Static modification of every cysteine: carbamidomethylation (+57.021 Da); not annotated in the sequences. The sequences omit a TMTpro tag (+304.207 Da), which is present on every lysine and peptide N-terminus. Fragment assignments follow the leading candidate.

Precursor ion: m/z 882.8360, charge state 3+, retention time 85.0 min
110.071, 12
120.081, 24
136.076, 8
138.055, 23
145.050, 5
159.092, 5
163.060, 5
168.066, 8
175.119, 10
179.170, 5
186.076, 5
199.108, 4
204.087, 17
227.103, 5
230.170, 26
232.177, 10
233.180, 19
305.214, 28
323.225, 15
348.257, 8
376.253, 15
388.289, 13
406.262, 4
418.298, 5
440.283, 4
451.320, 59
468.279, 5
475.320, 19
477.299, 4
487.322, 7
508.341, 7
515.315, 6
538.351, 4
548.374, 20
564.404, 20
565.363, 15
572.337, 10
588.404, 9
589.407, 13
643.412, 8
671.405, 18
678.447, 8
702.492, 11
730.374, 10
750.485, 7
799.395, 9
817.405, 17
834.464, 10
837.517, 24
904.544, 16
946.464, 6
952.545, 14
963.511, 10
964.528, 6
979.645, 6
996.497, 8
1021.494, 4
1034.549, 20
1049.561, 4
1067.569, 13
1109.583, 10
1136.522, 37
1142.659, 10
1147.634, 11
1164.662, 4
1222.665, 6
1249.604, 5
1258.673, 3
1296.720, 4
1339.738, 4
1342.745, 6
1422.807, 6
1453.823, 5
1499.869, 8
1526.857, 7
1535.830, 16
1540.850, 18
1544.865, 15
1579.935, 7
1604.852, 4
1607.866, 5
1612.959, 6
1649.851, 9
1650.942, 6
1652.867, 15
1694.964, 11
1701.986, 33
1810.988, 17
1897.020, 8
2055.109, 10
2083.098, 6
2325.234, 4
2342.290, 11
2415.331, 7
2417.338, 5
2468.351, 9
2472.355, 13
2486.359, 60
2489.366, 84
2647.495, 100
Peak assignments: 451.320 [y1+ +K], 564.404 [y2+ +L], 750.485 [y3+ +W], 837.517 [y4+ +S], 952.545 [y5+ +D], 1067.569 [y6+ +D], 1499.869 [y7+ +K], 1612.959 [y8+ +L], 515.315 [b2+ +E(-h2o)V], 572.337 [b3+ +G], 671.405 [b4+ +V], 834.464 [b5+ +Y], 963.511 [b6+ +E], 1034.549 [b7+ +A], 1147.634 [b8+ +L], 1579.935 [b9+ +K], 1694.964 [b10+ +D], 1897.020 [b12+ +DS], 2083.098 [b13+ +W], 1049.561 [y6-H2O+], 487.322 [a2+], 643.412 [a4+], 2055.109 [a13+], 136.076 [imm. Y], 159.092 [imm. W], 305.214 [intact tag]
Best candidate: E(-h2o)VGVYEALKDDSWLK (highly likely, 85%); alternatively another sequence or form (less likely, 15%)
Molecular formula: C104[13C]21H195N21[15N]6O34
Calculated mass: 2645.4886 Da
Cleavages seen: 13 of 14
From protein: Malate dehydrogenase, cytoplasmic (Mdh1, O88989)
Position in protein: 206-220
Species: Rattus norvegicus
Residues the ladder does not order: E1-V2

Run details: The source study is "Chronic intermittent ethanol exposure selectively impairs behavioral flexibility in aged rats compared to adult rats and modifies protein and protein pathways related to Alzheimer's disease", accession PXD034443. The material is from Rattus norvegicus. Experimental condition: material: hippocampus; time: aged (70 weeks old at start); tmt mix: ethanol gavage and water gavage rats; fraction: 10. Proteins were subjected to digestion with trypsin. Instrument of acquisition: Q Exactive HF.